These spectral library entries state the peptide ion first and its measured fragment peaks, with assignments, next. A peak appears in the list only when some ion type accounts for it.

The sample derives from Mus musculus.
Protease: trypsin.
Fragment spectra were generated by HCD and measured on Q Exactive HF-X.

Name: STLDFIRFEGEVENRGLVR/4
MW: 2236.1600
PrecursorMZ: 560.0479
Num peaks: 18
161.09 147 a2
171.08 45 b2-H2O
175.12 122 y1
189.09 143 b2
229.12 36 internal LD
284.16 48 b3-H2O
357.72 158 y6^2
444.29 31 y4
471.78 105 y8^2
520.94 46 y13^3
564.81 87 y10^2
607.66 507 y15^3
646.01 694 y16^3
683.70 999 y17^3
702.86 89 y12^2
717.38 94 y18^3
772.40 50 y13-NH3^2
902.47 28 y15-NH3^2
Chance of being right: 99%